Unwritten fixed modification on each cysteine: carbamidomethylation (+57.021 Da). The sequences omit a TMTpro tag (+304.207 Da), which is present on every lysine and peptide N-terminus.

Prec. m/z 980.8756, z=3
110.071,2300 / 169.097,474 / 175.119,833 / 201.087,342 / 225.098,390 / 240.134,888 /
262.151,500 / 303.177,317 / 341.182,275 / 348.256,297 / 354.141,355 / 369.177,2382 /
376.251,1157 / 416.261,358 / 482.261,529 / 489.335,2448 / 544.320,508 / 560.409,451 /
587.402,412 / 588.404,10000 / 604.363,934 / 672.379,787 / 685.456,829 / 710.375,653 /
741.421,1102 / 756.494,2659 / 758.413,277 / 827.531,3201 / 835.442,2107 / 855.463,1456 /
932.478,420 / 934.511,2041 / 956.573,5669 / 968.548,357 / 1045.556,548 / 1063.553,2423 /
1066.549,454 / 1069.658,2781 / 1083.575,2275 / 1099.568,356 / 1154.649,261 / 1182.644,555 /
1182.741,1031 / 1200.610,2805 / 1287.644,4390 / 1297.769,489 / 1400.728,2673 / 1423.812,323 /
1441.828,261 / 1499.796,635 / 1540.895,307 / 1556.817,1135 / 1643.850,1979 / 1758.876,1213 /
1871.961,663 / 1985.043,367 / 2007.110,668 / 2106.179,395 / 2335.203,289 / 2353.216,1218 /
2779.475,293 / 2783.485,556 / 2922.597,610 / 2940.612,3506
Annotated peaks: 175.119 is y1 +R, 303.177 is y2 +Q, 416.261 is y3 +L, 544.320 is y4 +Q, 672.379 is y5 +Q, 835.442 is y6 +Y, 934.511 is y7 +V, 1063.553 is y8 +E, 1200.610 is y9 +H, 1287.644 is y10 +S, 1400.728 is y11 +I, 1499.796 is y12 +V, 1556.817 is y13 +G, 1643.850 is y14 +S, 1758.876 is y15 +D, 1871.961 is y16 +L, 1985.043 is y17 +L, 2353.216 is y21, 376.251 is b1 +A, 489.335 is b2 +L, 588.404 is b3 +V, 685.456 is b4 +P, 756.494 is b5 +A, 827.531 is b6 +A, 956.573 is b7 +E, 1069.658 is b8 +L, 1182.741 is b9 +L, 1297.769 is b10 +D, 1441.828 is b12 +SG, 1540.895 is b13 +V, 2007.110 is b17, 2106.179 is b18 +V, 2335.203 is y21-18, 1423.812 is b12-18, 348.256 is a1, 560.409 is a3, 2940.612 is p, 169.097 is internal PA, 201.087 is internal AE, 225.098 is internal SH, 240.134 is internal PAA, 354.141 is internal SHE, 369.177 is internal PAAE, 482.261 is internal PAAEL, 110.071 is Imm-H
Possible peptides:
  ALVPAAELLDSGVISHEVYQQLQR | very strong
Chemical formula: C125[13C]7H215N33[15N]2O40
Calculated monoisotopic mass: 2939.6041 Da
Mass error: +0.3 ppm
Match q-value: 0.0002
Residues whose order the peaks leave open: none

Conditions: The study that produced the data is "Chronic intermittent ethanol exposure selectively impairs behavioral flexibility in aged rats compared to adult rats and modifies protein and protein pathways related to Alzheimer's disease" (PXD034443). The sample was sourced from Rattus norvegicus. Proteolysis was carried out with trypsin. Mass spectrometer: Q Exactive HF.